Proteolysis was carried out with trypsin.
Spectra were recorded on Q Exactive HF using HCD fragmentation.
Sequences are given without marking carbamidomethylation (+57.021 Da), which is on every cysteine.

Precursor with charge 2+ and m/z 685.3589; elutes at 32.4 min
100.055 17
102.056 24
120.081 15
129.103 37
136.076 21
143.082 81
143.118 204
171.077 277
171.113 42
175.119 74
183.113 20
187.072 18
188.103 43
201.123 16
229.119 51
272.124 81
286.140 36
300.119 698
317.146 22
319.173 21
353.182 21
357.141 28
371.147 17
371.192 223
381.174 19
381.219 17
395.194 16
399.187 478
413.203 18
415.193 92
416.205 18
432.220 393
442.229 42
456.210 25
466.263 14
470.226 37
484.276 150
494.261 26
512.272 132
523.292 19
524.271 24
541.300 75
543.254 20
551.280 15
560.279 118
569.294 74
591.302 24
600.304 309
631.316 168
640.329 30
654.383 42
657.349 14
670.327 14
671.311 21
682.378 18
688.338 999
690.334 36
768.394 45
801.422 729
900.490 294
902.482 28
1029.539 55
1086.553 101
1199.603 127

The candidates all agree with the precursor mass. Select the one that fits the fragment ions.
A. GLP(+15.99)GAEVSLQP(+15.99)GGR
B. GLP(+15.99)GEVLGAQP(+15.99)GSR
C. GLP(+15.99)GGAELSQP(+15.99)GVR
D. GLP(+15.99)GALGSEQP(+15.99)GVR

Answer: B

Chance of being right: 90%
Marked peaks: 175.119: y_1 +R | 319.173: y_3 +GS | 432.220: y_4 +P(+15.99) | 560.279: y_5 +Q | 631.316: y_6 +A | 688.338: y_7 +G | 801.422: y_8 +L | 900.490: y_9 +V | 1029.539: y_10 +E | 1086.553: y_11 +G | 1199.603: y_12 +P(+15.99) | 600.304: y_12 2+ | 171.113: b_2 +GL | 470.226: b_5 +P(+15.99)GE | 569.294: b_6 +V | 682.378: b_7 +L | 415.193: y_4-NH3 | 543.254: y_5-NH3 | 670.327: y_7-H2O | 671.311: y_7-NH3 | 591.302: y_12-H2O 2+ | 551.280: b_6-H2O | 143.118: a_2 | 442.229: a_5 | 541.300: a_6 | 654.383: a_7 | 143.082: int P(+15.99)G-CO | 171.077: int P(+15.99)G | 187.072: int GE | 201.123: int EV-CO | 229.119: int EV | 286.140: int GEV | 300.119: int P(+15.99)GE | 399.187: int P(+15.99)GEV | 413.203: int LP(+15.99)GE | 512.272: int P(+15.99)GEVL | 102.056: immonium E